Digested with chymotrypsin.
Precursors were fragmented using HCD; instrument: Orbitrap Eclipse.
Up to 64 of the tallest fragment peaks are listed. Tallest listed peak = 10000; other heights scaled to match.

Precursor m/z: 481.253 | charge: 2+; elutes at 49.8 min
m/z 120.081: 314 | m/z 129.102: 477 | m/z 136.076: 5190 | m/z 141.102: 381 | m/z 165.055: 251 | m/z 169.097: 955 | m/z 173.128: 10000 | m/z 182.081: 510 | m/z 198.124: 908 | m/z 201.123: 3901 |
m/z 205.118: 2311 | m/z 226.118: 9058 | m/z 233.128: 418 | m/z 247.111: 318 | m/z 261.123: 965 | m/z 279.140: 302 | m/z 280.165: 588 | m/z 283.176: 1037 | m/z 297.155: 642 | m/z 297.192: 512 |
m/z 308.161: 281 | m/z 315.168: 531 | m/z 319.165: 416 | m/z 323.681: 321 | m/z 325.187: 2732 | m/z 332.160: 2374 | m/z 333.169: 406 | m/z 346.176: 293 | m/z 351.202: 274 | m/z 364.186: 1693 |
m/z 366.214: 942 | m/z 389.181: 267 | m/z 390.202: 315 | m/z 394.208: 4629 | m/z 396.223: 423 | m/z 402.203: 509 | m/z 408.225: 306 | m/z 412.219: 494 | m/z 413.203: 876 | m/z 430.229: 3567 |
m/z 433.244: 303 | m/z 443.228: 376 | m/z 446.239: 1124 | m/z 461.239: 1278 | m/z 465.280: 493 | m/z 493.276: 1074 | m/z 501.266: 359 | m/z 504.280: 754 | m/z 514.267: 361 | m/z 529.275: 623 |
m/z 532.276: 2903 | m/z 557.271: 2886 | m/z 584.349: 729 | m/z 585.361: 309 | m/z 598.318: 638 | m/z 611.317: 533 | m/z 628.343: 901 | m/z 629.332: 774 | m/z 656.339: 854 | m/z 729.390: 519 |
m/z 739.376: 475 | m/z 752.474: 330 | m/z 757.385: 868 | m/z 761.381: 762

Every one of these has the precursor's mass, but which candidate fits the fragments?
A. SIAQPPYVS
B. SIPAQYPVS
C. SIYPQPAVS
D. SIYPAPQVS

Selected: D, SIYPAPQVS. Matching b and y ions: 4 for A, 4 for B, 8 for C and 11 for D.

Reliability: near certain
Annotated peaks: {"imm(Y)": 136.076, "internal PA-CO": 141.102, "internal PA": 169.097, "a2+": 173.128, "internal PQ-CO": 198.124, "b2+": 201.123, "y2+": 205.118, "internal PQ": 226.118, "internal YP-CO": 233.128, "internal YP": 261.123, "internal APQ": 297.155, "y3-H2O+": 315.168, "internal PQV": 325.187, "internal YPA": 332.160, "b3-H2O+": 346.176, "b3+": 364.186, "internal PAPQ": 394.208, "internal APQV": 396.223, "y4-H2O+": 412.219, "y4-NH3+": 413.203, "y4+": 430.229, "a4+": 433.244, "b4-H2O+": 443.228, "b4+": 461.239, "internal PAPQV": 493.276, "y5+": 501.266, "a5+": 504.280, "b5-H2O+": 514.267, "b5+": 532.276, "y6+": 598.318, "b6-H2O+": 611.317, "b6+": 629.332, "a7+": 729.390, "b7-H2O+": 739.376, "b7+": 757.385, "y7+": 761.381}